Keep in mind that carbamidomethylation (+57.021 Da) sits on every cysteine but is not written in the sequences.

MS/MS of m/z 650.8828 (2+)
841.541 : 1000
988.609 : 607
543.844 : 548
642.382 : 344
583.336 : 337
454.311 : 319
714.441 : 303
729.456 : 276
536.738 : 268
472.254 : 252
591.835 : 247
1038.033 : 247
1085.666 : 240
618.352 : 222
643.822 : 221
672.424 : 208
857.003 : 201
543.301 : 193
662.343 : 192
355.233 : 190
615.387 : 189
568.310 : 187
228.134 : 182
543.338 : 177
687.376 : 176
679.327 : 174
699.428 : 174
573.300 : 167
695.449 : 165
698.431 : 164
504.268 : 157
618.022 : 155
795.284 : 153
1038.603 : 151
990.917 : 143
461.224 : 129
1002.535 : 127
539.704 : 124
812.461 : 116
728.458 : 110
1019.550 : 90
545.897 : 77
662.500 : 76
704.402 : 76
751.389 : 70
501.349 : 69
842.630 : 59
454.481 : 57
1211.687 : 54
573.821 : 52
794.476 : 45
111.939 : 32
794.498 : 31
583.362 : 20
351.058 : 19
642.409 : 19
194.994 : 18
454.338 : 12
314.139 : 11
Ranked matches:
#1 TNPFILNILQK: 99%
Mods: none; Theoretical neutral mass: 1299.7551 Da; Precursor mass error: -3.1 ppm; Intensity explained: 32%; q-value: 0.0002; From protein: Leucine-rich repeat-containing protein 34 (Lrrc34, Q9DAM1); Position in protein: 19-29; Taxon: Mus musculus; Measured neutral mass: 1299.751 Da; Residues the ladder does not order: T1-N2, I8-K11
Ions assigned: ILQ internal at 355.23, NPFI internal at 472.25, y4 at 501.35, y9(2+) at 543.34, b5 at 573.30, y5 at 615.39, precursor-NH3(2+) at 642.38, y6 at 728.46, y7 at 841.54, y8 at 988.61, y9 at 1085.67

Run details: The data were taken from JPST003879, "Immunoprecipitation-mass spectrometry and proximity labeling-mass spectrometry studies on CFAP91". Taxon: Mus musculus. Sample details: method: nanoLC-MS/MS, timsTOF Pro. The sample was digested using trypsin.